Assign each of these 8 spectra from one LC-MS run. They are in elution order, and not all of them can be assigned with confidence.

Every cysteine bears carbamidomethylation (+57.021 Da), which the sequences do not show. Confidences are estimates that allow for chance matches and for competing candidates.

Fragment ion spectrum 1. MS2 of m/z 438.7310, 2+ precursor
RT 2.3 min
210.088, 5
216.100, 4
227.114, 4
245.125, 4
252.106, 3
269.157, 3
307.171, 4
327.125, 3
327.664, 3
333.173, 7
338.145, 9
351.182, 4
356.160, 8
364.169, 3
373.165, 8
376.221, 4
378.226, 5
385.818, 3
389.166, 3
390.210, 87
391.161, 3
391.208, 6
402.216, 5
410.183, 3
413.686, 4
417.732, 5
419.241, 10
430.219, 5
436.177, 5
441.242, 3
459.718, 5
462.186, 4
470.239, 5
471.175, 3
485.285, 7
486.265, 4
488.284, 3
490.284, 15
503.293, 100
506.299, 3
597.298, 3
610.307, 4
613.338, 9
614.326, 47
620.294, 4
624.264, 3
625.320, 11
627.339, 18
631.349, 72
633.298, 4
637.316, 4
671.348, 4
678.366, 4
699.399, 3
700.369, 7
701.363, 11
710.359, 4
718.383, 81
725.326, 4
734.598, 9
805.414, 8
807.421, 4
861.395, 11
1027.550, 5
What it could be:
#1 GTSQISQR - very likely
Fragment assignments: 503.293 y4; 390.210 y3; 718.383 y6; 631.349 y5; 614.326 y5-NH3; 701.363 y6-NH3; 613.338 y5-H2O; 356.160 b4-H2O; 485.285 y4-H2O; 700.369 y6-H2O; 430.219 precursor-NH3++; 351.182 y6-NH3++; 216.100 internal SQ; 486.265 y4-NH3; 307.171 y5-H2O++

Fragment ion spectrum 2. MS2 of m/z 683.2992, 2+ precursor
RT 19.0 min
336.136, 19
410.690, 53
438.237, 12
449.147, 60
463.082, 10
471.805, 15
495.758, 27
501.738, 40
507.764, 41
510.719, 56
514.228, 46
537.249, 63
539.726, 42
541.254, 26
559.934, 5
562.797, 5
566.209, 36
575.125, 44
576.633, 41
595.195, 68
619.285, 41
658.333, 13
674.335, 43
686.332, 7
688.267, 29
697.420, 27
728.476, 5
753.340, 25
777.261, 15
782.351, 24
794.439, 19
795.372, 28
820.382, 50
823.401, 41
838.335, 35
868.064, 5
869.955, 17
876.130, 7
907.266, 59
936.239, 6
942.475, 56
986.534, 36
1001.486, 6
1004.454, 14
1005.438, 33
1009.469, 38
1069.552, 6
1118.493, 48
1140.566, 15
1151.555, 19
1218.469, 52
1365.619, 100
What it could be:
#1 FTNYSAEDYQK - toss-up
Fragment assignments: 753.340 y6; 438.237 y3

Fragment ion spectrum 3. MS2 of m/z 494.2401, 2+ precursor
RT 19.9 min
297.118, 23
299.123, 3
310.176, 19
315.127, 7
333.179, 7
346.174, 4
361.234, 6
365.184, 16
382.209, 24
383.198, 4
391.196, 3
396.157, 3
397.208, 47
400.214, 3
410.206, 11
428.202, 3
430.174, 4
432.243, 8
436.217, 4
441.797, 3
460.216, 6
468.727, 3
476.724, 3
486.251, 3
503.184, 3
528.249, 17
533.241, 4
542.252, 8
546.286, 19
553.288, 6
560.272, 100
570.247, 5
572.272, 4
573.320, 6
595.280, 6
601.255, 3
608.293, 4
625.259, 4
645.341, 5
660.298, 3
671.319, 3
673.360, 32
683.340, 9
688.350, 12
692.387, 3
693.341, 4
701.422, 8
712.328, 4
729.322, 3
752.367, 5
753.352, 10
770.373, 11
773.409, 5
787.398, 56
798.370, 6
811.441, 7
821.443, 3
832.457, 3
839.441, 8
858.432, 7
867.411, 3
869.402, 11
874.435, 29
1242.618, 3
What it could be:
#1 EANIYSYK - near certain
Fragment assignments: 560.272 y4; 787.398 y6; 397.208 y3; 673.360 y5; 297.118 b3-H2O; 310.176 y2; 410.206 b4-H2O; 770.373 y6-NH3; 315.127 b3; 858.432 y7; 391.196 internal NIY; 660.298 b6-H2O

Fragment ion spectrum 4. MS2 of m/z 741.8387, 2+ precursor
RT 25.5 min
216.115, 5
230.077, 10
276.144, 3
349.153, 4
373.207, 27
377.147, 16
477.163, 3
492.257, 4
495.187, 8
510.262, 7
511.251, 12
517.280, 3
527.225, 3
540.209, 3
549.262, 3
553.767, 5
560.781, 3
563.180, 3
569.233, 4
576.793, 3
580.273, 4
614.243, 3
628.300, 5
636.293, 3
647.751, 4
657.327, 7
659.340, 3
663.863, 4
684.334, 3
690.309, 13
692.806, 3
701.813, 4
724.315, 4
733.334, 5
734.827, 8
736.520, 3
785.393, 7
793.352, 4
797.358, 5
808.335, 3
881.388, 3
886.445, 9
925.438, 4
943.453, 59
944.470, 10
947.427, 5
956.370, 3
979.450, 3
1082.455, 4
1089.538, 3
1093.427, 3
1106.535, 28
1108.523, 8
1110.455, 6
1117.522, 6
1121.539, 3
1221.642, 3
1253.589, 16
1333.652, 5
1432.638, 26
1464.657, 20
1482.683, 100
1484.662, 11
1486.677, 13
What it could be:
#1 DNFYGTQFHPEK - near certain
Fragment assignments: 943.453 y8; 1106.535 y9; 373.207 y3; 377.147 b3; 1253.589 y10; 230.077 b2; 886.445 y7; 657.327 y5; 510.262 y4; 785.393 y6; 1110.455 b9; 553.767 y9++; 733.334 precursor-NH3++; 492.257 y4-H2O; 925.438 y8-H2O; 349.153 a3; 956.370 b8-NH3; 540.209 b4; 684.334 y11++; 1093.427 b9-NH3; 808.335 b7-H2O

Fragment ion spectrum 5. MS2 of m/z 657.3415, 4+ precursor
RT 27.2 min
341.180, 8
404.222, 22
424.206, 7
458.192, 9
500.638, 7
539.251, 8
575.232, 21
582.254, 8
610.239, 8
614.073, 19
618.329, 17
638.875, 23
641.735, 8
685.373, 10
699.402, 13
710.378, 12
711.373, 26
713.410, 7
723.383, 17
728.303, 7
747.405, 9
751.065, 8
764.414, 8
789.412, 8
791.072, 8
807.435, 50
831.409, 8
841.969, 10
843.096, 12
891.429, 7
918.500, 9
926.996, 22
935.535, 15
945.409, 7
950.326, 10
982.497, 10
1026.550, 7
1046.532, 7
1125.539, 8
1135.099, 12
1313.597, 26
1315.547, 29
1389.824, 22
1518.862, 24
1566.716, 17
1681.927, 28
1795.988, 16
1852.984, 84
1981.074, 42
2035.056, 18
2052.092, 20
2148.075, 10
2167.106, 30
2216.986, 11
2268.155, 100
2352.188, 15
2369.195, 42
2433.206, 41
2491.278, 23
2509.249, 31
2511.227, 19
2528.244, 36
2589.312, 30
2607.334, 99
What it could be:
#1 VGTTTDAQGNYEIKNVKPGTYTIR - near certain
Fragment assignments: 2268.155 y20; 1852.984 y16; 807.435 y7; 2369.195 y21; 1981.074 y17; 2509.249 y23-H2O; 2167.106 y19; 1681.927 y14; 1518.862 y13; 638.875 y11++; 926.996 y16++; 1389.824 y12; 404.222 y7++; 2052.092 y18; 2035.056 y18-NH3; 618.329 y16+++; 1795.988 y15; 935.535 y8; 2352.188 y21-NH3; 843.096 y23+++; 710.378 y6; 982.497 y17-NH3++; 918.500 y8-NH3; 789.412 y7-H2O; 341.180 b4-H2O; 945.409 b10; 1026.550 y18++

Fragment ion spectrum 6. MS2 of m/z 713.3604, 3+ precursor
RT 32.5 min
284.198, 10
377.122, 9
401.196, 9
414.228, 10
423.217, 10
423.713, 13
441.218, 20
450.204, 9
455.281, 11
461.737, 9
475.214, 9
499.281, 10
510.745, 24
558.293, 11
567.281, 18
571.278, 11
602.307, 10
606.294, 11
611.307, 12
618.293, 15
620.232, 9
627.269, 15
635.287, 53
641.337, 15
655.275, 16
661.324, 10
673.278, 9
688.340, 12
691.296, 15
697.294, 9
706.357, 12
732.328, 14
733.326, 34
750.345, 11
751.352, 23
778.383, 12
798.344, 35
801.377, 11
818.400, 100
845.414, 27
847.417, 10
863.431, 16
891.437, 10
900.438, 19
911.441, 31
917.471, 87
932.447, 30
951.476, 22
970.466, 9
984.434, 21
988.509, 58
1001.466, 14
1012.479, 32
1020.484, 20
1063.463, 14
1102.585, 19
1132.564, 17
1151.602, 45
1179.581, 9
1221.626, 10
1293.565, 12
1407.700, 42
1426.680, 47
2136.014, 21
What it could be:
#1 LQYNSGSISSLAVNQTEAQK - very likely
Fragment assignments: 818.400 y7; 917.471 y8; 988.509 y9; 733.326 b7-NH3; 932.447 b9-H2O; 845.414 b8-H2O; 900.438 y8-NH3; 1132.564 b11-H2O; 863.431 b8; 732.328 b7-H2O; 558.293 y5-H2O; 750.345 b7; 801.377 y7-NH3; 606.294 b5; 284.198 internal LAV; 1221.626 b12; 401.196 y7-NH3++

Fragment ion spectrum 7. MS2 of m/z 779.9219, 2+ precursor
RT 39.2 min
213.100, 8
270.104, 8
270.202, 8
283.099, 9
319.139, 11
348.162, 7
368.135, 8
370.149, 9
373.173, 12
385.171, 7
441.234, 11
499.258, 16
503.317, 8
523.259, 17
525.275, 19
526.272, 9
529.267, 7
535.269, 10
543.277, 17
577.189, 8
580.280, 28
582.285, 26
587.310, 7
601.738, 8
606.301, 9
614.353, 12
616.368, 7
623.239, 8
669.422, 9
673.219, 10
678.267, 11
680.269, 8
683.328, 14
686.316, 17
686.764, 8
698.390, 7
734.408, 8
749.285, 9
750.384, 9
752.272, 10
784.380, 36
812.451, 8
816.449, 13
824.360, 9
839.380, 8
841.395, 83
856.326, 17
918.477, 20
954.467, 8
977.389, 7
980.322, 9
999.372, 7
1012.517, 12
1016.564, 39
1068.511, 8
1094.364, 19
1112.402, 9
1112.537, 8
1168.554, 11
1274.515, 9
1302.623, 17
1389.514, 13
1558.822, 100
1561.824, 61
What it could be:
#1 LGSDGLVTAENLELK - very likely
Fragment assignments: 1016.564 y9; 543.277 b6; 816.449 y7; 373.173 b4; 616.368 y5

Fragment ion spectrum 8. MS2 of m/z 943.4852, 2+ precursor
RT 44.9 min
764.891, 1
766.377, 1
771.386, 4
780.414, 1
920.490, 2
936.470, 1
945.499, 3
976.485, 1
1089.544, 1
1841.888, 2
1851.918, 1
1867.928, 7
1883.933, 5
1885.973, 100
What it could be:
#1 KPYTEFTVGLDNLGFGK - toss-up
Fragment assignments: 1885.973 precursor; 920.490 y9; 766.377 b6

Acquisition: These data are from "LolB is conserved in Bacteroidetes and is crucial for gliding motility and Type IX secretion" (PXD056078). This one is from Flavobacterium johnsoniae. Enzymatic digestion was performed using trypsin. Spectrometer: timsTOF Pro.